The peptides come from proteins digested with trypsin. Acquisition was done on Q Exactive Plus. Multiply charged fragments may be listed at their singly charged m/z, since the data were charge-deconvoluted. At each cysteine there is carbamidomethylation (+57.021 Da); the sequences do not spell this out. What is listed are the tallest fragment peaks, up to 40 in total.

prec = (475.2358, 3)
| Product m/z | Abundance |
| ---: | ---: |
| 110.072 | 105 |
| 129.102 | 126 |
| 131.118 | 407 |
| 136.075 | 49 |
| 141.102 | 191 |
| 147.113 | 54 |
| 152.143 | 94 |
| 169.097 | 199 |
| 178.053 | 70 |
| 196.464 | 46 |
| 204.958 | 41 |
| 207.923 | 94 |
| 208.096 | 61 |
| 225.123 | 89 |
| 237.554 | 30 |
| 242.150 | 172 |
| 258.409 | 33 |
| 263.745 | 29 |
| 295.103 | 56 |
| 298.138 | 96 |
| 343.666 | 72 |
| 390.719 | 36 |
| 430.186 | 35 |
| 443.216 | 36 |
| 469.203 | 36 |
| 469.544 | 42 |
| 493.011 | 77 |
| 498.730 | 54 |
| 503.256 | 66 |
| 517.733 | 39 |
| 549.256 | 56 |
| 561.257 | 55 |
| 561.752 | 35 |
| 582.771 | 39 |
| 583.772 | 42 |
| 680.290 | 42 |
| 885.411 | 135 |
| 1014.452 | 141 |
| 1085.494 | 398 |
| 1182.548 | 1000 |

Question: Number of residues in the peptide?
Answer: A total of 13 residues.

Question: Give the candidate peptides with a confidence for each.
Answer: LQPAEGSTHNQNK (99%)

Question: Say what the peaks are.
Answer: {"110.072": "immonium H", "129.102": "y1-H2O+", "141.102": "int(PA-CO)", "147.113": "y1+", "169.097": "int(PA)", "225.123": "b2-NH3+", "242.150": "b2+", "298.138": "int(PAE)", "443.216": "y8++", "498.730": "y9-H2O++", "503.256": "y4+", "582.771": "y11-H2O++", "885.411": "y8+", "1014.452": "y9+", "1085.494": "y10+", "1182.548": "y11+"}

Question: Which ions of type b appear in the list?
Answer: b2.

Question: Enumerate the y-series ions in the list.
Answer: y1, y4, y8, y9, y10 and y11.

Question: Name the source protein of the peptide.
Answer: Large ribosomal subunit protein uL15 (rplO, A5FN02), residues 6 to 18.

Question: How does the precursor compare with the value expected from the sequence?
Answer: We calculate m/z 475.2357, so the error is +0.3 ppm.